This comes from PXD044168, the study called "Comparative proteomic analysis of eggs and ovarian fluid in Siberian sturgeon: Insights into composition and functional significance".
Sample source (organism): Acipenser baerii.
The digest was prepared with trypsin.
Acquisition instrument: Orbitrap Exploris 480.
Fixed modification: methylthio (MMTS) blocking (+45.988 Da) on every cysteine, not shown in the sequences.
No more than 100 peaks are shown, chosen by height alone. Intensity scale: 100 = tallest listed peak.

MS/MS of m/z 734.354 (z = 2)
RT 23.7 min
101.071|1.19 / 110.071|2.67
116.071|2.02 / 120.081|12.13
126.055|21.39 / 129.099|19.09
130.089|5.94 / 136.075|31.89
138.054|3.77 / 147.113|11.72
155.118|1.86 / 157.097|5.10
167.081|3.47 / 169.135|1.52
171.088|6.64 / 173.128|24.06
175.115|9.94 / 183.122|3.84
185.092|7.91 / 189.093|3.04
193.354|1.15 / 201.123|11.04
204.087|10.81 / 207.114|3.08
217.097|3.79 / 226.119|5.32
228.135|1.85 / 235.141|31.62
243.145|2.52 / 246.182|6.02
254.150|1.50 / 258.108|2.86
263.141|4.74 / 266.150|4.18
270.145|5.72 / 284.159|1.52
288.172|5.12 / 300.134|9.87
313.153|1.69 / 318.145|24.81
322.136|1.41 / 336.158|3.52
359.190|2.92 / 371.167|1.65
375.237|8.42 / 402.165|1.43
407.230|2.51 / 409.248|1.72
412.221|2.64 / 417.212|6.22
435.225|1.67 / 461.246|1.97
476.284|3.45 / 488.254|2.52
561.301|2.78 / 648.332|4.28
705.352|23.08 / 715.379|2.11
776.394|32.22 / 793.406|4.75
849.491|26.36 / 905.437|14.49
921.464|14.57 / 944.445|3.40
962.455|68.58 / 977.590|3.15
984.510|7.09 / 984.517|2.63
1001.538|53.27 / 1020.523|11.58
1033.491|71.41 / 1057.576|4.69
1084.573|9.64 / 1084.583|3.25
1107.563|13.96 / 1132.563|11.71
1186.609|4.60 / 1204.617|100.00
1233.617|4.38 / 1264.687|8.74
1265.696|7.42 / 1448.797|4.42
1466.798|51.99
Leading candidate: FSTVAGEAGSADTVR 0.99
PTMs: none; Monoisotopic mass: 1466.7001 Da; Bonds covered: 10 of 14; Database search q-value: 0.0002; Measured neutral mass: 1466.693 Da
Peak assignments:
375.24 → y3
561.30 → y5
648.33 → y6
705.35 → y7
776.39 → y8
905.44 → y9
962.46 → y10
1033.49 → y11
1132.56 → y12
1233.62 → y13
336.16 → b3
435.23 → b4
944.45 → y10-H2O
217.10 → b2-H2O
318.15 → b3-H2O
417.21 → b4-H2O
488.25 → b5-H2O
207.11 → a2
407.23 → a4
228.14 → int(VAG)
258.11 → int(AGE)
120.08 → Imm-F